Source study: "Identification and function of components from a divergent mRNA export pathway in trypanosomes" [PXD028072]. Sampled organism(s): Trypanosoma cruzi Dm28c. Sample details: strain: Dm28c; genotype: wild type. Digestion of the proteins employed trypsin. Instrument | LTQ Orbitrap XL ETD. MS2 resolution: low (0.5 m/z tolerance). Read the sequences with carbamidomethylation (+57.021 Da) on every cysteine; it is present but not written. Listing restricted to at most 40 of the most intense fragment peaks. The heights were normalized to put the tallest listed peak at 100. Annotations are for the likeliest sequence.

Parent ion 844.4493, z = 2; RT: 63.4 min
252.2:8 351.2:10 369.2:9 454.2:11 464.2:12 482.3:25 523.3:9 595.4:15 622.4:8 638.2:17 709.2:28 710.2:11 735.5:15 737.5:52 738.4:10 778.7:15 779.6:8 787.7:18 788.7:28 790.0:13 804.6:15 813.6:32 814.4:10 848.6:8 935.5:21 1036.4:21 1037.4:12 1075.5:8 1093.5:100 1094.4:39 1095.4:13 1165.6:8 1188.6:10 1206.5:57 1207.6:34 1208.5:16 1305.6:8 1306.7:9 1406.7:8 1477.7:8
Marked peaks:
523.3	y4
638.2	y5
709.2	y6
935.5	y8
1036.4	y9
1093.5	y10
1206.5	y11
1305.6	y12
1406.7	y13
1477.7	y14
787.7	y15^2
482.3	b5
595.4	b6
1165.6	b12
1075.5	y10-H2O
1188.6	y11-H2O
464.2	b5-H2O
735.5	b8-H2O
848.6	b9-H2O
454.2	a5
710.2	y6 iso1
1037.4	y9 iso1
1094.4	y10 iso1
1207.6	y11 iso1
Top candidate: IPATVIGTILADESCK [firm]
Mods: only the fixed ones
Calculated monoisotopic mass: 1686.8862 Da
Share of listed intensity explained: 66%
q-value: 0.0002
Protein's organism: Trypanosoma cruzi
Neutral mass: 1686.884 Da